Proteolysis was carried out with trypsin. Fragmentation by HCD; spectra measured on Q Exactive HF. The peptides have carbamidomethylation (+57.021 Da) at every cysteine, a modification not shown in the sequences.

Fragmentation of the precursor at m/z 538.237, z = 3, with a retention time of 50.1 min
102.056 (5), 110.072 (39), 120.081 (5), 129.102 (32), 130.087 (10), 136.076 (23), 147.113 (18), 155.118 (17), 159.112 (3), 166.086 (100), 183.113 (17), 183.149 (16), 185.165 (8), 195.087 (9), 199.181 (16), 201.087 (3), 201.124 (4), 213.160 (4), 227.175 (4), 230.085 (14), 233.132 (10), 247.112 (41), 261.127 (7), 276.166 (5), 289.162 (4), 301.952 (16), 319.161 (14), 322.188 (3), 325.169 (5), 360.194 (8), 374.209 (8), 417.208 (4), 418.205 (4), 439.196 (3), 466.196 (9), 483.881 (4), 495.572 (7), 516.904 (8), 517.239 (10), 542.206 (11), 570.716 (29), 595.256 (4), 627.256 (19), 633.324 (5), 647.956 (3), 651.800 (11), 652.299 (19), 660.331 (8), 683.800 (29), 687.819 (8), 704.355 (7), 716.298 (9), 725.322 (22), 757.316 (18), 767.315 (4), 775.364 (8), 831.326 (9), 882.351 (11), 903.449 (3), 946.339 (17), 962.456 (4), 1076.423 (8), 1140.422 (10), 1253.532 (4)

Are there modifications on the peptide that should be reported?
Yes, namely oxidation on M2 and oxidation on M11.

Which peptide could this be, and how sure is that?
VM(ox)LLGHDDSYM(ox)GDK
Confidence: confident
Competing matches: none found

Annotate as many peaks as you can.
110.072 Imm-H, 129.102 y1-H2O, 130.087 y1-NH3, 136.076 Imm-Y, 147.113 y1, 183.113 b2-CH4SO, 247.112 b2, 319.161 y3, 360.194 b3, 374.209 internal-M(ox)LL, 466.196 y4, 516.904 prec-CH4SO+++, 517.239 prec-CH4SO+++ M+1, 542.206 y9++, 570.716 y10++, 595.256 y11-CH4SO++, 627.256 y11++, 651.800 y12-CH4SO++, 683.800 y12++, 716.298 y6, 725.322 y13-CH4SO++, 757.316 y13++, 767.315 y7-CH4SO, 831.326 y7, 882.351 y8-CH4SO, 946.339 y8, 1076.423 y10-CH4SO, 1140.422 y10

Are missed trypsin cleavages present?
No site was missed.